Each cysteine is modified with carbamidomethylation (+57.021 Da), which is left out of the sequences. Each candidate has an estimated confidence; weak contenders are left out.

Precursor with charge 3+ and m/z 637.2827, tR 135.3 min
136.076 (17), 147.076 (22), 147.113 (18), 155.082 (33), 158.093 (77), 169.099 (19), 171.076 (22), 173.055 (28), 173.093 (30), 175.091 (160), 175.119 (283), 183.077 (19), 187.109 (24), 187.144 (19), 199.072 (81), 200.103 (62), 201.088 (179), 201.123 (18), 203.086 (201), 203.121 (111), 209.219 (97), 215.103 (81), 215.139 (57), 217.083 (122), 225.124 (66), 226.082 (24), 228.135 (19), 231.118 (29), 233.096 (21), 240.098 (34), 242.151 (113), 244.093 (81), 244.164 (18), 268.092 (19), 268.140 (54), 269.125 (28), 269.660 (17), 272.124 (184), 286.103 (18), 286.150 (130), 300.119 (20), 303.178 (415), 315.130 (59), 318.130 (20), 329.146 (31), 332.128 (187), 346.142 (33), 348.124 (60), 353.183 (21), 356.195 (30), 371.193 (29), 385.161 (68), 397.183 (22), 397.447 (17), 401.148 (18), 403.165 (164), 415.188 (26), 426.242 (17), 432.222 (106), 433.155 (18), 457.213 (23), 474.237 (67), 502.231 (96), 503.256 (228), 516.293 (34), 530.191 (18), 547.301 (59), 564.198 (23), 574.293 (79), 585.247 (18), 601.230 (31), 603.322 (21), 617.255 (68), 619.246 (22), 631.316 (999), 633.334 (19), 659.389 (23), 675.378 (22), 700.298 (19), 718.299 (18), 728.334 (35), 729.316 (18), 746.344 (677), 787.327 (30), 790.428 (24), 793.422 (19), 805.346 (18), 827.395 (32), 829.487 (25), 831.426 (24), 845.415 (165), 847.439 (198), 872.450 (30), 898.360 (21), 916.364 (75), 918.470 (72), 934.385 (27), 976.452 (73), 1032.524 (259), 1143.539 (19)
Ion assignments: 631.32 y6; 746.34 y7; 303.18 y2; 175.12 y1; 503.26 y4; 203.09 b2; 332.13 b3; 272.12 int AEA; 201.09 int AE; 845.42 y8; 403.17 b4; 175.09 a2; 286.15 y2-NH3; 217.08 int DT; 203.12 int MV-CO; 432.22 y3; 502.23 b5; 244.09 int N[+0.9840]GA; 215.10 int VD; 199.07 int DT-H2O; 574.29 y5; 158.09 y1-NH3; 916.36 b9-H2O; 976.45 y9; 385.16 b4-H2O; 617.26 b6; 474.24 a5; 200.10 int GAA; 348.12 int SEM; 315.13 int N[+0.9840]GAA; 728.33 y7-H2O; 346.14 int MVN[+0.9840]; 827.40 y8-H2O; 329.15 int AEQ; 173.09 int AE-CO; 787.33 b8-H2O; 371.19 int AEAV; 231.12 int MV; 173.06 int N[+0.9840]G; 934.39 b9; 415.19 y3-NH3; 187.11 int VD-CO; 300.12 int TSE-H2O; 318.13 int TSE; 183.08 int AE-H2O; 700.30 b7-H2O; 718.30 b7; 729.32 y7-NH3; 805.35 b8; 433.16 int DTSE
Assignment: MAEAVDTSEMVN[+0.9840]GAAEQR
Match probability: 0.99
Monoisotopic mass: 1908.8193 Da
Error: +3.6 ppm
Share of listed intensity explained: 76%
Source protein: Spectrin beta chain (SPTBN1, A0ABI7VQT8)
Order not shown by the fragments: M1-A2

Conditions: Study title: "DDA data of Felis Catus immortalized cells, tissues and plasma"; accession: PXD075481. The sample comes from Felis catus. Experimental condition: material: brain tissue; health: healthy. The protein sample was treated with trypsin for digestion. These are HCD spectra acquired on Q Exactive HF.